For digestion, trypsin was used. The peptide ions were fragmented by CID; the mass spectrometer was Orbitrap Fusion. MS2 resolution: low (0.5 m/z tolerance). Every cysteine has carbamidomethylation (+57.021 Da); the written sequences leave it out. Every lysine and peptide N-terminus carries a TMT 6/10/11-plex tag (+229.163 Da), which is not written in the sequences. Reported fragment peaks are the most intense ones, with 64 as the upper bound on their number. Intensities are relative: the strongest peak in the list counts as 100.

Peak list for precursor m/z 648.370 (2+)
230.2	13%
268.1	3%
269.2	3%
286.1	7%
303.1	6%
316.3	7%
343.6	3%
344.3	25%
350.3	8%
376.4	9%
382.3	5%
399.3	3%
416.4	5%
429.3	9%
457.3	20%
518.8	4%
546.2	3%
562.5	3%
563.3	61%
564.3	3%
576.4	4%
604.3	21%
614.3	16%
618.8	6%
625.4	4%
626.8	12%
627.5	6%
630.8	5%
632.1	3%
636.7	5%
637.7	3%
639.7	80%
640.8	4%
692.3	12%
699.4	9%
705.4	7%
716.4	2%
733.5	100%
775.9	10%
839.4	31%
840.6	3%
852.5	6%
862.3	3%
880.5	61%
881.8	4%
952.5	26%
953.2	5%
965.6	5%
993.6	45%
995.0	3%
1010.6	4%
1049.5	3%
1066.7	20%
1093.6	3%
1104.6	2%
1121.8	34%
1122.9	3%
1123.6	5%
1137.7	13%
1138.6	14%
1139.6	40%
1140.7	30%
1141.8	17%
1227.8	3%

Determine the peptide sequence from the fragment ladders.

Charge 2+ and m/z 648.370 put the neutral mass of the precursor at 1294.725 Da.

Starting from water plus a proton (19.018), the y series reads from the C-terminus:
y2 303.1: +284.1 = a gap, perhaps F + H, or H + M(+15.99), or Q + R
y3 416.4: +113.3 = L/I
y4 563.3: +146.9 = F
y5 692.3: +129.0 = E
y6 839.4: +147.1 = F
y7 952.5: +113.1 = L/I
From the last y ion to the intact peptide (MH+): 343.2 = N with the terminal +229.16

b series (read from the N-terminus; start 1.007, a proton):
b1 344.3: +343.3 = N with the terminal +229.16
b2 457.3: +113.0 = L/I
b3 604.3: +147.0 = F
b4 733.5: +129.2 = E
b5 880.5: +147.0 = F
b6 993.6: +113.1 = L/I
b7 1121.8: +128.2 = Q
Spacing between the final b ion and MH+ minus water: 155.9 = R

The peptide NLFEFLQR is the match, with a theoretical mass of 1294.724 Da. Telling L from I takes more than these masses.

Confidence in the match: 0.99
Assignments: 303.1 [y2], 416.4 [y3], 563.3 [y4], 692.3 [y5], 839.4 [y6], 952.5 [y7], 344.3 [b1], 457.3 [b2], 604.3 [b3], 733.5 [b4], 880.5 [b5], 993.6 [b6], 1121.8 [b7], 286.1 [y2-NH3], 399.3 [y3-NH3], 546.2 [y4-NH3], 716.4 [b4-NH3], 1104.6 [b7-NH3], 316.3 [a1], 429.3 [a2], 576.4 [a3], 705.4 [a4], 852.5 [a5], 965.6 [a6], 1093.6 [a7], 639.7 [p-H2O(2+)], 564.3 [y4 13C], 840.6 [y6 13C], 1122.9 [b7 13C]